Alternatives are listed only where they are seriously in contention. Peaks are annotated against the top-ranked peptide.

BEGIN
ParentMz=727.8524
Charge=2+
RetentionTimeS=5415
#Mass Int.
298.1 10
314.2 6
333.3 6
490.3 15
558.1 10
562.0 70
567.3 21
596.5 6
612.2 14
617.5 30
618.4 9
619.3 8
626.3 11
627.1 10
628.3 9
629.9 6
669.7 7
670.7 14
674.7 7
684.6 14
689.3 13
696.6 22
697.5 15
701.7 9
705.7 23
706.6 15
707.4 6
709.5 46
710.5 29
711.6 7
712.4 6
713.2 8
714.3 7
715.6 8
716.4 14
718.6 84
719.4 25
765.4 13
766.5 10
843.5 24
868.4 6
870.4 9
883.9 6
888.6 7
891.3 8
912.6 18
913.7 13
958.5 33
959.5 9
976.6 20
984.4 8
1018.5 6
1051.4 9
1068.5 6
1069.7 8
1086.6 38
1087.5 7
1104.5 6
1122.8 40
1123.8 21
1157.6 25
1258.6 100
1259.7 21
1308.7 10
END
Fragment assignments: [(333.3, "y2 +WK"), (567.3, "y4 +YA"), (843.5, "y6 +FE"), (958.5, "y7 +D"), (1086.6, "y8 +Q"), (1157.6, "y9 +A"), (1258.6, "y10 +T"), (629.9, "y10^2"), (298.1, "b3 +PVT"), (888.6, "b8"), (1051.4, "b9 +Y"), (1122.8, "b10 +A"), (1308.7, "b11 +W"), (1068.5, "y8-H2O"), (870.4, "b8-H2O"), (1104.5, "b10-H2O"), (718.6, "precursor-H2O^2"), (959.5, "y7 iso1"), (1087.5, "y8 iso1"), (1123.8, "b10 iso1"), (1259.7, "y10 iso1")]
Top candidate: PVTAQDFEYAWK
Estimated confidence: very high
Mods: none
Theoretical neutral mass: 1453.6878 Da
Backbone bonds with an ion: 9 of 11
Protein match: Oligopeptide-binding protein OppA (oppA, P24141)
Residues: 115-126
Species: Bacillus subtilis
Neutral mass: 1453.690 Da
Stretches of unproven order: P1-V2, F7-E8

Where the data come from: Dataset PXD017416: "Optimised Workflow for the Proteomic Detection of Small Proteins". The sample was prepared from Bacillus subtilis subsp. subtilis str. 168. Experimental condition: strain: 168 trp+; material: cells; extract: Lys-C digest; method: LTQ Orbitrap Elite, CID. Fragmentation was carried out by CID. Expect fragment mass errors of up to 0.5 m/z.